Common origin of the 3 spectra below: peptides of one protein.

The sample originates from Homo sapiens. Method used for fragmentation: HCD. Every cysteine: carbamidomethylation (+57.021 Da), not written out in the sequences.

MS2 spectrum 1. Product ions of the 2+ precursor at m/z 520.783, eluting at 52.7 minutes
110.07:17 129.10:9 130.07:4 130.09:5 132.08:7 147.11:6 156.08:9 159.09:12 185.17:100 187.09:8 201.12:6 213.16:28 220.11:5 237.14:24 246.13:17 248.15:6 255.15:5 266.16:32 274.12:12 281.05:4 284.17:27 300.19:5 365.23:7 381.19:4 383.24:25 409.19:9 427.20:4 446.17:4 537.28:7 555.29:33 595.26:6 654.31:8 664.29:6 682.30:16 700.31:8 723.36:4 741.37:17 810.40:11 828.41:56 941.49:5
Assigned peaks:
* 147.11 = y1
* 284.17 = y2
* 383.24 = y3
* 555.29 = y5
* 741.37 = y6
* 828.41 = y7
* 941.49 = y8
* 213.16 = b2
* 300.19 = b3
* 129.10 = y1-18
* 130.09 = y1-17
* 266.16 = y2-18
* 365.23 = y3-18
* 537.28 = y5-18
* 723.36 = y6-18
* 810.40 = y7-18
* 185.17 = a2
* 201.12 = int LS
* 237.14 = int VH
* 246.13 = int SW-28
* 274.12 = int SW
* 409.19 = int GDVH
* 446.17 = int SWGD
* 110.07 = immonium H
* 159.09 = immonium W
Ranked matches:
- VLSWGDVHK	firm, 99%

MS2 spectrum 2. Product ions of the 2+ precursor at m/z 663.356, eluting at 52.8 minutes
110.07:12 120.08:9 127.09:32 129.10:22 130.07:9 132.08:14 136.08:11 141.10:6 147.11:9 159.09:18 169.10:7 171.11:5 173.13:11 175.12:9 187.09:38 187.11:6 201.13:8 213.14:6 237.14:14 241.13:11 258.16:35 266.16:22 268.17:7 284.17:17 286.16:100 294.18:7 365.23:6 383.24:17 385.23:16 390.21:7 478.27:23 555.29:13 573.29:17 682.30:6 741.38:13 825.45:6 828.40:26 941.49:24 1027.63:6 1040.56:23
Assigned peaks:
* 147.11 = y1
* 284.17 = y2
* 383.24 = y3
* 555.29 = y5
* 741.38 = y6
* 828.40 = y7
* 941.49 = y8
* 1040.56 = y9
* 286.16 = b2
* 385.23 = b3
* 129.10 = y1-18
* 266.16 = y2-18
* 365.23 = y3-18
* 258.16 = a2
* 173.13 = int LS-28
* 201.13 = int LS
* 237.14 = int VH
* 110.07 = immonium H
* 159.09 = immonium W
Ranked matches:
- VWVLSWGDVHK	firm, 99%

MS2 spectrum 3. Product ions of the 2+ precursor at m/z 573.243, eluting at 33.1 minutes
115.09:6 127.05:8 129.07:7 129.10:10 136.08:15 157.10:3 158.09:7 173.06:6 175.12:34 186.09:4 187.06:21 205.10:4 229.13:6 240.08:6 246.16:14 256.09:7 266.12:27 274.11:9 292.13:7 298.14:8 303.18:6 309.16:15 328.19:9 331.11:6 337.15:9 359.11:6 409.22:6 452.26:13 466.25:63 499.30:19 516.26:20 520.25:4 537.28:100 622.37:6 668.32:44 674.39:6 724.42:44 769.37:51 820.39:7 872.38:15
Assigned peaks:
* 175.12 = y1
* 246.16 = y2
* 409.22 = y3
* 466.25 = y4
* 537.28 = y5
* 668.32 = y6
* 769.37 = y7
* 158.09 = y1-17
* 229.13 = y2-17
* 520.25 = y5-17
* 359.11 = b3-18
* 129.07 = int AG
* 292.13 = int AGY
* 136.08 = immonium Y
Ranked matches:
- DTCTMAGYAR	firm, 99%

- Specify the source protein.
  Follistatin-related protein 4 (FSTL4, Q6MZW2).

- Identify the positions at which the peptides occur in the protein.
  DTCTMAGYAR (138-147), VWVLSWGDVHK (556-566), VLSWGDVHK (558-566).

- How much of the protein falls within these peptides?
  Coverage by residue: 21 of 842 (2%).